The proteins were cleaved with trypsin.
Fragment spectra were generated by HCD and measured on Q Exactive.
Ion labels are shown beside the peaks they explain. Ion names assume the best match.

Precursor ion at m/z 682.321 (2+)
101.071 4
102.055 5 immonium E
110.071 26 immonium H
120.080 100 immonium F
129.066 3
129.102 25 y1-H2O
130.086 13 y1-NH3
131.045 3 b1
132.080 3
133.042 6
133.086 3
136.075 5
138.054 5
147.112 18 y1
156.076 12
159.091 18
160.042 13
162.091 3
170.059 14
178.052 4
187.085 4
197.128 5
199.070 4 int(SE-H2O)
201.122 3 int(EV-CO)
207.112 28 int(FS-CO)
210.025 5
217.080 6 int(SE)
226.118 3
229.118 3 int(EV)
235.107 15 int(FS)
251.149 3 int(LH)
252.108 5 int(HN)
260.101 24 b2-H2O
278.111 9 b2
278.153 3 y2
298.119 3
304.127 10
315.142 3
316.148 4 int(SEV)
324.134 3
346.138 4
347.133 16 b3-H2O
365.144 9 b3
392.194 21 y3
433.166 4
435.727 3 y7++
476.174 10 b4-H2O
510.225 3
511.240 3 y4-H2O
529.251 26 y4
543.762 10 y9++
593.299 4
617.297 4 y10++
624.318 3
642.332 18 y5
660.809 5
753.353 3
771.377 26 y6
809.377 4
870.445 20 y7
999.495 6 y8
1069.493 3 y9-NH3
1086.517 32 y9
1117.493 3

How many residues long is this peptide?
Number of residues: 11.

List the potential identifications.
  [+43.0058]-SFSEVELHNMK (prob. 0.90)

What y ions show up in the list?
y1, y2, y3, y4, y5, y6, y7, y8, y9 and y10.

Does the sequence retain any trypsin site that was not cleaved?
None present.

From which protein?
Dystroglycan 1 (DAG1, Q14118), residues 216 to 226.

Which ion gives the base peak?
m/z 120.080 is due to immonium F, that is, the immonium ion of phenylalanine.